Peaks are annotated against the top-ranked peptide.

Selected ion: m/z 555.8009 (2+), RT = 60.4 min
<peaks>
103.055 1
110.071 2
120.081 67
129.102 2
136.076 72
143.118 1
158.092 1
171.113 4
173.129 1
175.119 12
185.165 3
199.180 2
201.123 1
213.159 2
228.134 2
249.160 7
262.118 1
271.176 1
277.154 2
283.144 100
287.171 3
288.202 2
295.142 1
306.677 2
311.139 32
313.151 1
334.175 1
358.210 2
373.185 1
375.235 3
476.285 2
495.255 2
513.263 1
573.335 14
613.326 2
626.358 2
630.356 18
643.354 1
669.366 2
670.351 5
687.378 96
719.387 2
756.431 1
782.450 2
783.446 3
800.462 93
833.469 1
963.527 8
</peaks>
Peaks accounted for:
y1: 175.119
y2: 288.202
y3: 375.235
y4: 476.285
y5: 573.335
y5²⁺: 287.171
y6: 630.356
y7: 687.378
y8: 800.462
y9: 963.527
b2: 311.139
y1-NH3: 158.092
y2-NH3: 271.176
y3-NH3: 358.210
y6-NH3: 613.326
y6-H2O²⁺: 306.677
y7-H2O: 669.366
y7-NH3: 670.351
y8-H2O: 782.450
a2: 283.144
int LG-CO: 143.118
int LG: 171.113
int SI-CO: 173.129
int SI: 201.123
int LGG: 228.134
int YL-CO: 249.160
int YL: 277.154
int GGPT: 313.151
int YLG: 334.175
Imm-F: 120.081
Imm-Y: 136.076
Peptide candidates:
1) FYLGGPTSIR	99%
Elemental formula: C52H79N13O14 | Monoisotopic mass: 1109.5869 Da | Explained intensity: 95% | Backbone bonds with an ion: 9 of 9 | Protein's organism: Homo sapiens

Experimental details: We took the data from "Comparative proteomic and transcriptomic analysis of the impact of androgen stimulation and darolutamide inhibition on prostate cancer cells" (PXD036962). Sample species: Homo sapiens. Conditions of this sample: strain: VCaP; material: prostate cancer cell line. Peptides were produced with trypsin as the protease. MS instrument: Q Exactive Plus | fragmentation: HCD.